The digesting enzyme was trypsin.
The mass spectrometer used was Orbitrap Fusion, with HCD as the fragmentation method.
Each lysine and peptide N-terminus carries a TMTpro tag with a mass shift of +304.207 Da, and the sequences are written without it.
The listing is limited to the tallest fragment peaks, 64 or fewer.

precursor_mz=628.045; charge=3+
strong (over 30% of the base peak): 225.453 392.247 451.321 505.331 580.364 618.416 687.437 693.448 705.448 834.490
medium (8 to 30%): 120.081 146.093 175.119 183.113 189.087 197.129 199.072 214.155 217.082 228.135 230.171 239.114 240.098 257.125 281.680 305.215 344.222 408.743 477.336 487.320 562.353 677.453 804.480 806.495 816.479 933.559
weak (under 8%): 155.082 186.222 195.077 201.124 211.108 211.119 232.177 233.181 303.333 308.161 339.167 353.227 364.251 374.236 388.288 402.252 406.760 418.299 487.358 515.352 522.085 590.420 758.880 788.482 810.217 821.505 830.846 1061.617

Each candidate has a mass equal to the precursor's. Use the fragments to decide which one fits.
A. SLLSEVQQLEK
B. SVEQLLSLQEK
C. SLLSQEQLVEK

A, that is, SLLSEVQQLEK. Matched ions (b and y): 11 for A, 5 for B and 6 for C.

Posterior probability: 99%
Matched peaks: 183.113 -> LS-18 internal, 189.087 -> SE-28 internal, 199.072 -> SE-18 internal, 201.124 -> LS internal, 217.082 -> SE internal, 228.135 -> VQ internal, 257.125 -> QQ internal, 281.680 -> y2-18^2, 305.215 -> whole tag, 364.251 -> a1, 392.247 -> b1, 402.252 -> y4-18^2, 451.321 -> y1, 477.336 -> a2, 487.320 -> b2-18, 505.331 -> b2, 562.353 -> y2-18, 580.364 -> y2, 590.420 -> a3, 618.416 -> b3, 677.453 -> a4, 687.437 -> b4-18, 693.448 -> y3, 705.448 -> b4, 804.480 -> y4-17, 806.495 -> a5, 816.479 -> b5-18, 821.505 -> y4, 834.490 -> b5, 933.559 -> b6, 1061.617 -> b7